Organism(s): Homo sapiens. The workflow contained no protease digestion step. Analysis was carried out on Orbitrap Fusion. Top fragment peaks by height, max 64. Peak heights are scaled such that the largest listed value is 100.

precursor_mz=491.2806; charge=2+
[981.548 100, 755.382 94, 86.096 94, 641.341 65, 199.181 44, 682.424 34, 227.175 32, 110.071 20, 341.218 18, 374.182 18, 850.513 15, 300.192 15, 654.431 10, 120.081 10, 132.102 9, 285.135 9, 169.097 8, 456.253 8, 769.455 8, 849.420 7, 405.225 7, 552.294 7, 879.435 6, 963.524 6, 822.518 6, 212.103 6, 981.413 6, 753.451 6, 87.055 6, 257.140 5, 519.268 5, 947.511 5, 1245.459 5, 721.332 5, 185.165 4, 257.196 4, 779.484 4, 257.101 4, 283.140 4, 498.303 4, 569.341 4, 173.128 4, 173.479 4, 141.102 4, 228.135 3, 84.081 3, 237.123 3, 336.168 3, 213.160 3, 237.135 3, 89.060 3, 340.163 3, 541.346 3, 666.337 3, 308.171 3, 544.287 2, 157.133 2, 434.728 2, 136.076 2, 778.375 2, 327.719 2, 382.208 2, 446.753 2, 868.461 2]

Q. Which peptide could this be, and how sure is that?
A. {"LLNPAVHFA": 0.99}

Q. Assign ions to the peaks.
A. {"237.123": "y2", "374.182": "y3", "544.287": "y5", "641.341": "y6", "755.382": "y7", "868.461": "y8", "227.175": "b2", "341.218": "b3", "446.753": "b8++", "199.181": "a2", "981.548": "prec", "141.102": "internal PA-CO", "169.097": "internal PA", "212.103": "internal NP", "228.135": "internal LN", "237.135": "internal VH", "257.140": "internal HF-CO", "283.140": "internal NPA", "285.135": "internal HF", "308.171": "internal AVH", "382.208": "internal NPAV", "405.225": "internal PAVH", "552.294": "internal PAVHF", "86.096": "Imm-L/I", "87.055": "Imm-N", "110.071": "Imm-H", "120.081": "Imm-F"}

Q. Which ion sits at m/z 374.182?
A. The peak at m/z 374.182 is y3: the last 3 residues (HFA), charge 1+.

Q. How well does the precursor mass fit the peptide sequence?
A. A theoretical m/z of 491.2795 puts the error at +2.3 ppm.

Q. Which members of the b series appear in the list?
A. b2, b3 and b8.

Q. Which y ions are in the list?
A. y2, y3, y5, y6, y7 and y8.